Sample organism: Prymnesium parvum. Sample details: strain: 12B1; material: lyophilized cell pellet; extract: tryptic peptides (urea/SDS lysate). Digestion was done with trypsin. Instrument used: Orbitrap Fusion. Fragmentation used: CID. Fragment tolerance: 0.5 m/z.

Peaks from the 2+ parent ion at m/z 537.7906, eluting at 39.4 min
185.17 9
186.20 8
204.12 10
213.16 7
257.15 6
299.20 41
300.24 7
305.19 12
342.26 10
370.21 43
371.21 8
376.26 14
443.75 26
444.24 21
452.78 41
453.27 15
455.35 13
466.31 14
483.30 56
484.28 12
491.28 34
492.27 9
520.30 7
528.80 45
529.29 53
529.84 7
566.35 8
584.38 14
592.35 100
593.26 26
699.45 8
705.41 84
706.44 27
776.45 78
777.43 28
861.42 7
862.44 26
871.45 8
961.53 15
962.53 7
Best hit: LGQALTDATGK
Probability correct: 99%
Alternatives: nothing close
Molecular formula: C45H79N13O17
Theoretical neutral mass: 1073.5717 Da
Cleavages seen: 9 of 10
Source protein: Isocitrate dehydrogenase (NADP(+)) (AB1Y20_004663, A0AB34IZW7)
Protein positions: 643-653
Annotated peaks:
185.17 9 n/a
186.20 8 n/a
204.12 10 y2
213.16 7 n/a
257.15 6 n/a
299.20 41 b3
300.24 7 n/a
305.19 12 y3
342.26 10 a4
370.21 43 b4
371.21 8 b4 M+1
376.26 14 y4
443.75 26 y9-H2O^2
444.24 21 n/a
452.78 41 y9^2
453.27 15 n/a
455.35 13 a5
466.31 14 b5-NH3
483.30 56 b5
484.28 12 b5 M+1
491.28 34 y5
492.27 9 y5 M+1
520.30 7 n/a
528.80 45 precursor-H2O^2
529.29 53 n/a
529.84 7 n/a
566.35 8 b6-H2O
584.38 14 b6
592.35 100 y6
593.26 26 y6 M+1
699.45 8 b7
705.41 84 y7
706.44 27 y7 M+1
776.45 78 y8
777.43 28 y8 M+1
861.42 7 n/a
862.44 26 n/a
871.45 8 b9
961.53 15 y10
962.53 7 y10 M+1